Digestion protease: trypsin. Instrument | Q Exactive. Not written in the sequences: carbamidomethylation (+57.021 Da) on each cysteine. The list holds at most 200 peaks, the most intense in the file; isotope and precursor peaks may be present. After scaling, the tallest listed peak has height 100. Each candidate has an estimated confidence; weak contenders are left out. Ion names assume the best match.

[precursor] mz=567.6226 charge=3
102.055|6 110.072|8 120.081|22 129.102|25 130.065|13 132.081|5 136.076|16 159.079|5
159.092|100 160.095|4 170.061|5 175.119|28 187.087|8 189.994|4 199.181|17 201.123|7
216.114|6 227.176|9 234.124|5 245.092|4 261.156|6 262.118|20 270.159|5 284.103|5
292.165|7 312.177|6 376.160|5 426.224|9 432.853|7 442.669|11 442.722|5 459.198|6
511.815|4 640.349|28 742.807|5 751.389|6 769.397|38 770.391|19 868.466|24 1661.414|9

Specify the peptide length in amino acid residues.
Residue count: 14.

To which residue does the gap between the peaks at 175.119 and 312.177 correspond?
Observed 137.058, residue mass 137.059, matched to histidine (H).

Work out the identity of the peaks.
175.119: y1+ +R, 312.177: y2+ +H, 426.224: y3+ +N, 270.159: y4++ +L, 640.349: y5+ +T, 769.397: y6+ +E, 868.466: y7+ +V, 159.079: b2+ +TG, 459.198: b4+ +WN, 751.389: y6-H2O+, 234.124: internal NF-CO, 262.118: internal NF, 376.160: internal NFN, 102.055: Imm-E, 110.072: Imm-H, 120.081: Imm-F, 159.092: Imm-W, 160.095: Imm-W M+1

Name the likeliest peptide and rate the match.
1. TGWNFNLVETLNHR	0.99

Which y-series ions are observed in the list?
y1, y2, y3, y4, y5, y6 and y7.

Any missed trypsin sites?
No.